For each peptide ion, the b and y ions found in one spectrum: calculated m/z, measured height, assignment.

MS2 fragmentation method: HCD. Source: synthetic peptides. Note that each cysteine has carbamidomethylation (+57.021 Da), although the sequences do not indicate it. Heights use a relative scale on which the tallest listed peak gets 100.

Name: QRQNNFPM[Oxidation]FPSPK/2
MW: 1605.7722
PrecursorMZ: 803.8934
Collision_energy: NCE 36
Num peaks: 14
147.113 22 y1
244.166 100 y2
285.167 5 b2
331.198 9 y3
394.694 4 b6²⁺
428.250 28 y4
443.220 12 b7²⁺
575.319 14 y5
641.311 16 b5
788.380 39 b6
819.407 4 y7
1032.468 3 b8
1179.536 4 b9
1363.621 4 b11

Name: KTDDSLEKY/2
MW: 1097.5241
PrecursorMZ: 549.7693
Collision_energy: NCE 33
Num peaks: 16
182.081 57 y1
230.150 9 b2
310.176 99 y2
345.177 16 b3
439.219 20 y3
459.232 15 b8²⁺
460.204 28 b4
547.236 18 b5
552.303 7 y4
639.335 22 y5
660.320 41 b6
754.362 22 y6
789.362 100 b7
869.389 39 y7
917.457 19 b8
970.436 68 y8

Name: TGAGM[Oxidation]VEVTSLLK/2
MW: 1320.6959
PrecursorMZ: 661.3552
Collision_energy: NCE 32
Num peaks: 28
147.113 33 y1
159.076 83 b2
230.114 28 b3
260.197 30 y2
287.135 16 b4
373.281 11 y3
434.170 16 b5
444.774 1 y8²⁺
460.313 26 y4
518.291 10 y9²⁺
533.239 10 b6
546.802 6 y10²⁺
561.361 43 y5
582.321 4 y11²⁺
610.831 4 y12²⁺
660.429 46 y6
662.281 6 b7
761.350 5 b8
789.472 100 y7
862.398 2 b9
888.540 89 y8
949.430 2 b10
1035.575 14 y9
1062.514 2 b11
1092.597 30 y10
1163.634 7 y11
1175.598 1 b12
1220.656 3 y12

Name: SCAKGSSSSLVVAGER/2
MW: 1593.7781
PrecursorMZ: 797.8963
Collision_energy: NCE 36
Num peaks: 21
175.119 12 y1
248.070 25 b2
319.107 11 b3
361.183 6 y3
432.220 12 y4
447.202 1 b4
504.223 6 b5
531.289 11 y5
591.255 4 b6
630.357 10 y6
638.846 17 y13²⁺
674.365 3 y14²⁺
743.441 6 y7
754.380 1 y15²⁺
830.473 9 y8
917.505 13 y9
1004.537 24 y10
1091.569 21 y11
1148.591 100 y12
1276.686 15 y13
1347.723 10 y14

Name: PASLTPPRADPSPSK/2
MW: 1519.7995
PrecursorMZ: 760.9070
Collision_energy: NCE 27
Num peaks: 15
147.113 15 y1
169.097 9 b2
234.145 13 y2
256.129 11 b3
331.198 30 y3
369.213 6 b4
470.261 10 b5
515.282 100 y5
576.804 5 y11²⁺
676.862 10 y13²⁺
1006.532 98 b10
1051.553 51 y10
1152.601 15 y11
1190.616 13 b12
1352.717 5 y13

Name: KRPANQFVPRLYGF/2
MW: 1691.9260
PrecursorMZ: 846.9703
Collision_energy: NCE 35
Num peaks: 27
166.086 14 y1
223.108 17 y2
285.203 100 b2
386.171 8 y3
421.735 9 b7²⁺
453.293 3 b4
471.269 16 b8²⁺
499.255 2 y4
567.336 12 b5
597.846 40 b10²⁺
654.388 8 b11²⁺
655.356 5 y5
695.395 8 b6
704.872 13 y12²⁺
735.920 8 b12²⁺
752.409 64 y6
764.431 12 b13²⁺
782.923 22 y13²⁺
842.463 21 b7
851.477 25 y7
941.532 59 b8
998.546 25 y8
1038.584 3 b9
1126.604 14 y9
1240.647 12 y10
1311.684 7 y11
1408.737 34 y12

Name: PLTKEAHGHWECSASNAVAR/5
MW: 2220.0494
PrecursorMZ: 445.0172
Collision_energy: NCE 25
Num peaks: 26
173.116 3 y3²⁺
175.119 13 y1
208.634 3 y4²⁺
211.144 4 b2
246.156 100 y2
265.656 1 y5²⁺
345.224 56 y3
416.262 21 y4
417.727 1 b8²⁺
429.547 7 b11³⁺
482.891 10 b12³⁺
486.257 3 b9²⁺
511.902 15 b13³⁺
530.305 5 y5
535.581 8 b14³⁺
564.591 9 b15³⁺
579.296 2 b10²⁺
602.606 7 b16³⁺
617.337 3 y6
626.285 7 b17³⁺
643.817 8 b11²⁺
723.833 10 b12²⁺
767.349 13 b13²⁺
802.867 15 b14²⁺
846.383 13 b15²⁺
903.405 6 b16²⁺